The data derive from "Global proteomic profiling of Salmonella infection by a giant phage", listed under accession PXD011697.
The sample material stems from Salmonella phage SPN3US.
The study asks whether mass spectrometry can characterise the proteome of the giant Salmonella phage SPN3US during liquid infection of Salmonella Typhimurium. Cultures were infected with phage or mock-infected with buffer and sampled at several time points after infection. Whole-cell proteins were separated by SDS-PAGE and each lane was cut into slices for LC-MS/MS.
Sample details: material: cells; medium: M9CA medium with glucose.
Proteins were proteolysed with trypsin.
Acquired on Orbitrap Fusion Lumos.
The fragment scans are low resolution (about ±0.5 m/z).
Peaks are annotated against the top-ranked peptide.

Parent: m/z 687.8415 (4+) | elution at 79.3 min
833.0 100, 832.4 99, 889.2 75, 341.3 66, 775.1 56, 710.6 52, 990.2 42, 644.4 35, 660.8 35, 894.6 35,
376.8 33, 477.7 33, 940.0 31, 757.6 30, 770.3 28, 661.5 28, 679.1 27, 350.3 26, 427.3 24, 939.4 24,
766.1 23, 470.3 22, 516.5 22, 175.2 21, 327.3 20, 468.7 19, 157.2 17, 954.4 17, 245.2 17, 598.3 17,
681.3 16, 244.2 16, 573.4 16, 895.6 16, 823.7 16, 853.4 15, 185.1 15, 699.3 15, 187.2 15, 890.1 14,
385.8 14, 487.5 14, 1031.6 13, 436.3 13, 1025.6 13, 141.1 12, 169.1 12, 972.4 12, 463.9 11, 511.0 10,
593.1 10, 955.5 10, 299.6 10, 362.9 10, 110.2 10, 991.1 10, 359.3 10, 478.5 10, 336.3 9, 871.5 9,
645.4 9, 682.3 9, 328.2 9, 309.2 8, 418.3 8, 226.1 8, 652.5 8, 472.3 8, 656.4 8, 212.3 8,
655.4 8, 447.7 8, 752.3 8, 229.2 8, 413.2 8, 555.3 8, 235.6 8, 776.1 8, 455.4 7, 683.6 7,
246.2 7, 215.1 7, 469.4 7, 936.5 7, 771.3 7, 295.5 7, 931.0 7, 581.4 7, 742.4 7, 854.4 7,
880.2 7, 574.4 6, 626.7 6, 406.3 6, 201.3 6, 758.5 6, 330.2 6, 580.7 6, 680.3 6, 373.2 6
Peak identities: 175.2 (y1); 359.3 (y3); 472.3 (y4); 573.4 (y5); 644.4 (y6); 757.6 (y7); 894.6 (y8); 1031.6 (y9); 516.5 (y9 2+); 710.6 (y12 2+); 775.1 (y13 2+); 832.4 (y14 2+); 889.2 (y15 2+); 990.2 (y17 2+); 1025.6 (y18 2+); 169.1 (b2); 226.1 (b3); 470.3 (b5); 598.3 (b6); 699.3 (b7); 770.3 (b8); 871.5 (b9); 972.4 (b10); 229.2 (y2-NH3); 341.3 (y3-H2O); 455.4 (y4-NH3); 681.3 (b7-H2O); 752.3 (b8-H2O); 853.4 (b9-H2O); 656.4 (b13-H2O 2+); 141.1 (a2); 742.4 (a8); 660.8 (y11 2+ or y17 3+); 110.2 (imm. H); 574.4 (y5 iso1); 645.4 (y6 iso1); 682.3 (b7-H2O iso1); 758.5 (y7 iso1); 771.3 (b8 iso1); 895.6 (y8 iso1)
Proposed sequence: PAGPM[Oxidation]QTATTLDEVC[Carbamidomethyl]EHHLATLLAR, probability 99%
Modified residues: oxidation on M5 and carbamidomethylation on C15 | Molecular formula: C116H190N34O39S2 | Calculated monoisotopic mass: 2747.3371 Da | Error: -0.1 ppm | Explained intensity: 51% | Bond coverage: 19 of 24 | Measured neutral mass: 2747.337 Da